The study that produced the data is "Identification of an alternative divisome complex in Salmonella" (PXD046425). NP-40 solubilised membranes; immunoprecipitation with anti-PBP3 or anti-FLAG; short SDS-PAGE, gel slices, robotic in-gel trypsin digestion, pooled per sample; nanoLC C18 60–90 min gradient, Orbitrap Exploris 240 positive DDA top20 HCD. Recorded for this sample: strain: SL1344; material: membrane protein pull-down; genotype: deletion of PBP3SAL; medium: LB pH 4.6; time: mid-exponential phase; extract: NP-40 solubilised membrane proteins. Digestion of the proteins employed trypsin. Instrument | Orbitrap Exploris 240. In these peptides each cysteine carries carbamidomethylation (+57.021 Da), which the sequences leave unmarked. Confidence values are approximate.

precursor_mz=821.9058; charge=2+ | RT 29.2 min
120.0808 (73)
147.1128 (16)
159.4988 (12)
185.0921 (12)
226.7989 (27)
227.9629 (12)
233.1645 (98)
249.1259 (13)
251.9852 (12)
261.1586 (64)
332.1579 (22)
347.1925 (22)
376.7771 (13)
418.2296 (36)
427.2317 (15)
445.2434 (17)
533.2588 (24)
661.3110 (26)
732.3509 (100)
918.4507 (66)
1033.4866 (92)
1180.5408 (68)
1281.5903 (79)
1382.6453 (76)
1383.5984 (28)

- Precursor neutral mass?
  The value is 1641.797 Da, the product of (m/z − 1.00728) and 2.

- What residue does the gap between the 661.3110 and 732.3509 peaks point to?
  The match is alanine (A): gap 71.0399, residue mass 71.0371.

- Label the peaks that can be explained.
  147.1128  y1
347.1925  y3
418.2296  y4
533.2588  y5
661.3110  y6
732.3509  y7
918.4507  y9
1033.4866  y10
1180.5408  y11
1281.5903  y12
1382.6453  y13
261.1586  b2
445.2434  b4-H2O
233.1645  a2
120.0808  imm. F

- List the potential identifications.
  IFTTFDSVAQDAAEK
Probability: 0.99
Other contenders: none in contention

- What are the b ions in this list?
  b2.